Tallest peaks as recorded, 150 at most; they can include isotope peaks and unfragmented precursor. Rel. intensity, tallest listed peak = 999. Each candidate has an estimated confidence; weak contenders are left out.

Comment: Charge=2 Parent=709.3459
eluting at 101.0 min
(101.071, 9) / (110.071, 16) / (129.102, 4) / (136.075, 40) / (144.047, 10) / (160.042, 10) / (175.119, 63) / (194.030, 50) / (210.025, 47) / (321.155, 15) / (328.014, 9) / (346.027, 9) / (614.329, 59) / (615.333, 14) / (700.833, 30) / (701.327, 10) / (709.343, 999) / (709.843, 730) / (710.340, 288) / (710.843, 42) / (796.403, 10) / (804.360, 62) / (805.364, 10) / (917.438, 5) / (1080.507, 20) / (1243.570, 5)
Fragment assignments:
a2	101.071
Imm-Y	136.075
y1	175.119
y2-17	321.155
y4	614.329
y4 isotope	615.333
prec-17^2+	700.833
prec^2+	709.343
prec^2+ isotope	709.843
prec^2+ 2nd isotope	710.340
prec^2+ 3rd isotope	710.843
b7	804.360
b7 isotope	805.364
b8	917.438
b9	1080.507
b10	1243.570
Candidate peptides:
1) AGQFREDLYYR, 90%
PTMs: none
Formula: C64H92N18O19
Calculated monoisotopic mass: 1416.6786 Da
Mass error: -1.0 ppm
Bond coverage: 4 of 10
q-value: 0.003
Taxon: Pseudomonas putida
Observed mass: 1416.677 Da

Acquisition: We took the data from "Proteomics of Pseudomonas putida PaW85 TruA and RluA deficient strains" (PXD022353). Organism(s): Pseudomonas putida KT2440. Experimental condition: strain: PaW85 (KT2440 isogenic); material: whole cells; genotype: wild type; medium: M9 glucose + casamino acids; time: mid-log phase. Cleaved with trypsin. The spectra were recorded on LTQ Orbitrap XL.